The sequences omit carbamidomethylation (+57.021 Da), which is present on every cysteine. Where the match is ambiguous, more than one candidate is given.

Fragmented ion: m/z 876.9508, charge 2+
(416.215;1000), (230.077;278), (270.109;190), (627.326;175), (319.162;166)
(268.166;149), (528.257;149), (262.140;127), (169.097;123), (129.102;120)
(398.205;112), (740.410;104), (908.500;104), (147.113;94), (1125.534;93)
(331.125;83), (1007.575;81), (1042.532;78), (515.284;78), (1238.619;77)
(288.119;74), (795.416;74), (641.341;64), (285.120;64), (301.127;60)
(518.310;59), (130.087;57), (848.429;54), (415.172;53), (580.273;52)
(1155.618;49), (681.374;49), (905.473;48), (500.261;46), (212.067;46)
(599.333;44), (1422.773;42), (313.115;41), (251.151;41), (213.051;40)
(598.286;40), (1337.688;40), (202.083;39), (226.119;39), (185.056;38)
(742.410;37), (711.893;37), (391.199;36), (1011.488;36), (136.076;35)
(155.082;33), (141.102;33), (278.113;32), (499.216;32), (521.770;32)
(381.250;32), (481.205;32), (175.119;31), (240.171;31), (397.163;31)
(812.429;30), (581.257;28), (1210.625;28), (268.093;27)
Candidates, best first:
#1 DNTPAVIHYNIVPGDK (0.99)
Molecular formula: C78H121N21O25; Error: +1.6 ppm; Backbone bonds with an ion: 13 of 15; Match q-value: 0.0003; Protein: Hydro-lyase, tartrate/fumarate family, alpha subunit (TDE_1520, Q73MI8); Position in protein: 123-138; Organism: Treponema denticola; Neutral mass: 1751.887 Da; Order taken from the database: D1-N2, P4-A5
Fragment matches:
ion	m/z
y1 +K	147.113
y2 +D	262.140
y3 +G	319.162
y4 +P	416.215
y5 +V	515.284
y7 +NI	742.410
y8 +Y	905.473
y9 +H	1042.532
y9++	521.770
y10 +I	1155.618
y13 +PAV	1422.773
y13++	711.893
b2 +DN	230.077
b3 +T	331.125
b5 +PA	499.216
b6 +V	598.286
b8 +IH	848.429
b9 +Y	1011.488
b10 +N	1125.534
b11 +I	1238.619
b12 +V	1337.688
y1-H2O	129.102
y1-NH3	130.087
y4-H2O	398.205
b2-H2O	212.067
b2-NH3	213.051
b3-H2O	313.115
b5-H2O	481.205
b6-H2O	580.273
b6-NH3	581.257
a2	202.083
a11	1210.625
int. PA-CO	141.102
int. PG	155.082
int. PA	169.097
int. IH	251.151
int. PAV	268.166
int. PGD	270.109
int. YN	278.113
int. HY	301.127
int. PAVI	381.250
int. YNI	391.199
int. HYN	415.172
int. PAVIH	518.310
int. IHYN	528.257
int. PAVIHY	681.374
imm(Y)	136.076

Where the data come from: Source organism: Treponema denticola ATCC 35405. Sample details: strain: ATCC 35405. Protein digestion was performed with trypsin. How were the spectra acquired? On Q Exactive, using HCD.